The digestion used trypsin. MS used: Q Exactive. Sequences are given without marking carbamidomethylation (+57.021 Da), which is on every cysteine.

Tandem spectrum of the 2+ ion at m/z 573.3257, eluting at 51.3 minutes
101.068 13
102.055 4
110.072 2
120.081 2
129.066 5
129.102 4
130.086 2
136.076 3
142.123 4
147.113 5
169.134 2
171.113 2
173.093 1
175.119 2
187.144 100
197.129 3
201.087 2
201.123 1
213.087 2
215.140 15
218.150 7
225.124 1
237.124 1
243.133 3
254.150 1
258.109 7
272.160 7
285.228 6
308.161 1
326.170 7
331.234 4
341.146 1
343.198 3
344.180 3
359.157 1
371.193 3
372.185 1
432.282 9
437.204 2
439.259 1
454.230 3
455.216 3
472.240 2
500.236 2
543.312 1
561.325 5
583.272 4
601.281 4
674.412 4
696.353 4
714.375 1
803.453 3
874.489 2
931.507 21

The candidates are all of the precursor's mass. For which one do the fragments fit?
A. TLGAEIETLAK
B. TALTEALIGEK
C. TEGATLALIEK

TLGAEIETLAK, listed as A.

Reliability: very strong, 99%
Annotation:
102.055,imm. E
129.066,internal-GA
129.102,y1-H2O
130.086,y1-NH3
147.113,y1
171.113,internal-LG
173.093,internal-AE-CO
187.144,a2
197.129,b2-H2O
201.087,internal-AE
201.123,y2-NH3
215.140,b2
218.150,y2
225.124,internal-EI-H2O
243.133,internal-EI
254.150,b3-H2O
258.109,internal-GAE
272.160,b3
326.170,internal-IET-H2O
331.234,y3
343.198,b4
344.180,internal-IET
371.193,internal-LGAE
432.282,y4
454.230,b5-H2O
472.240,b5
543.312,y5-H2O
561.325,y5
674.412,y6
696.353,b7-H2O
714.375,b7
803.453,y7
874.489,y8
931.507,y9